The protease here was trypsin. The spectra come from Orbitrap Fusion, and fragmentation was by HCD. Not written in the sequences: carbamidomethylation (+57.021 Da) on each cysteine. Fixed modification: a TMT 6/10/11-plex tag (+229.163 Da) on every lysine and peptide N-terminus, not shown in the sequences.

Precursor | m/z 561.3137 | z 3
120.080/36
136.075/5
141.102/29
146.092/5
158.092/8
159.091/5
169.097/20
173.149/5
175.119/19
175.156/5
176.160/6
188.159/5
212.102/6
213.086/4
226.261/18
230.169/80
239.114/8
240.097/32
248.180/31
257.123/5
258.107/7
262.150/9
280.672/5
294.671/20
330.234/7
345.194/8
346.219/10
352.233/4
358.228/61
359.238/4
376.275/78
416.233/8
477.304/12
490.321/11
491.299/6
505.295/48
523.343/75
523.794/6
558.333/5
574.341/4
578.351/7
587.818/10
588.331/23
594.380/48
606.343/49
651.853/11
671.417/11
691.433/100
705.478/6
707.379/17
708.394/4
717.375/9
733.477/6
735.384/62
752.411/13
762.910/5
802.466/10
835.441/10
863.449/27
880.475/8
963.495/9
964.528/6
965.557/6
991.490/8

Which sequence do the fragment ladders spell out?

The 3+ precursor at m/z 561.3137 corresponds to a neutral mass of 1680.919 Da.

The y-ion series, read from the C-terminus, with a start of 19.018 (water plus a proton):
y1 376.275: +357.257 = K(+229.16)
y2 523.343: +147.068 = F
y3 594.380: +71.037 = A
y4 691.433: +97.053 = P
Delta mass, final y ion to intact peptide (MH+): 990.49 = unidentified residues

We read the b series from the N-terminus, starting from a proton (1.007):
b1 358.228: +357.221 = Q with the terminal +229.16
b2 505.295: +147.067 = F
b3 606.343: +101.048 = T
b4 735.384: +129.041 = E
b5 863.449: +128.065 = Q

Given the precursor mass, the b ion at 863.449 and the y ion at 691.433 break bonds that are 128.05 apart: Q

The peptide QFTEQQPAFK is the match, with a theoretical mass of 1680.924 Da.

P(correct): 0.99
Marked peaks: 120.080 -> Imm-F | 141.102 -> internal-PA-CO | 169.097 -> internal-PA | 230.169 -> whole tag | 240.097 -> internal-EQ-H2O | 257.123 -> internal-QQ | 258.107 -> internal-EQ | 330.234 -> a1 | 346.219 -> y4++ | 358.228 -> b1 | 376.275 -> y1 | 477.304 -> a2 | 505.295 -> b2 | 523.343 -> y2 | 578.351 -> a3 | 588.331 -> b3-H2O | 594.380 -> y3 | 606.343 -> b3 | 691.433 -> y4 | 717.375 -> b4-H2O | 735.384 -> b4 | 802.466 -> y5-NH3 | 863.449 -> b5